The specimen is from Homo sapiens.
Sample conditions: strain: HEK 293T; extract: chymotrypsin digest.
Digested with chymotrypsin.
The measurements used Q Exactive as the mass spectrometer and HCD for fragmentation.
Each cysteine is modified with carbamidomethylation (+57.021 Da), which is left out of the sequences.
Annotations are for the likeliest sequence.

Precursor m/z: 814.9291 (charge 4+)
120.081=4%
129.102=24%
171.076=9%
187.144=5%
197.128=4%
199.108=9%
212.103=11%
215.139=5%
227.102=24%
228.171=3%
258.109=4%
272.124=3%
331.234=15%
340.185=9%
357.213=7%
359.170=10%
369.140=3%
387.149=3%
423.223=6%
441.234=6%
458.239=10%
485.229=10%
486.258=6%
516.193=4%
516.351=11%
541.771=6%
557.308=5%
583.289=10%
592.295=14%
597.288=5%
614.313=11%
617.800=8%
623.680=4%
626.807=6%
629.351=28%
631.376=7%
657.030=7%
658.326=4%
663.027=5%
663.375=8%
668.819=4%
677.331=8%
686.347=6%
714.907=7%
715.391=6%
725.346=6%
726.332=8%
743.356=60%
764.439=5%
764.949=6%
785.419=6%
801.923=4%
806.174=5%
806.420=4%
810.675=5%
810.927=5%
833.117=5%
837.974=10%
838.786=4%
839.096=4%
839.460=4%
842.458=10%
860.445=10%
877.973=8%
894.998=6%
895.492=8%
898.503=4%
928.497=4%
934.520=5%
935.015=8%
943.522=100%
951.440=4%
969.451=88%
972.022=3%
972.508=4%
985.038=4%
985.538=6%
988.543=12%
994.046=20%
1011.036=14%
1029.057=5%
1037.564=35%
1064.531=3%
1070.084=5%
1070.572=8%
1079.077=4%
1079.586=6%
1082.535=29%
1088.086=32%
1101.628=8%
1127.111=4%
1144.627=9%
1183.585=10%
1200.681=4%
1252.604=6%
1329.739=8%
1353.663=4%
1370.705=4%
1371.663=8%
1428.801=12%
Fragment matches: y3 331.23, y5 516.35, y6 631.38, y8 860.45, y9 988.54, y10 1101.63, y12 1329.74, y13 1428.80, y13 2+ 714.91, y14 2+ 764.44, y15 2+ 837.97, y16 2+ 895.00, y17 2+ 943.52, y17 3+ 629.35, y18 2+ 994.05, y18 3+ 663.03, y19 2+ 1037.56, y20 2+ 1088.09, y21 2+ 1144.63, y23 3+ 838.79, b2 228.17, b3 357.21, b4 486.26, b5 614.31, b6 743.36, b8 969.45, b8 2+ 485.23, b9 1082.54, b9 2+ 541.77, b10 1183.59, b10 2+ 592.30, b12 1371.66, y17-H2O 2+ 934.52, y17-NH3 2+ 935.02, y18-H2O 2+ 985.04, y18-NH3 2+ 985.54, y19-NH3 2+ 1029.06, y20-H2O 2+ 1079.08, b3-NH3 340.19, b5-NH3 597.29, b6-H2O 725.35, b6-NH3 726.33, b8-H2O 951.44, b9-H2O 1064.53, b10-H2O 2+ 583.29, b11-H2O 1252.60, b11-H2O 2+ 626.81, b12-H2O 1353.66, b12-H2O 2+ 677.33, parent-NH3 4+ 810.68, internal-LT-CO 187.14, internal-LT-H2O 197.13, internal-TP 199.11, internal-PN 212.10, internal-LT 215.14, internal-EP 227.10, internal-EQ 258.11, internal-PNF 359.17, internal-EEQ-H2O 369.14, internal-EEQ 387.15, internal-PELT 441.23, internal-PNFV 458.24, internal-EEQE 516.19, internal-PNFVV 557.31, internal-PNFVVE 686.35, imm. F 120.08, parent-NH3 4+ 13C 810.93, y16 2+ 13C 895.49, y20-H2O 2+ 13C 1079.59
Proposed peptide: KVEEQEPELTSTPNFVVEVIKNDDGKKAL
Match confidence: 0.99
Alternatives: -
Modified residues: none; Calculated mass: 3255.6875 Da; Bond coverage: 21 of 28; Cleavage: one end was not made by the enzyme; Order taken from the database: K1-V2, P7-E8, E18-V19, N22-D23, G25-K26, K27-L29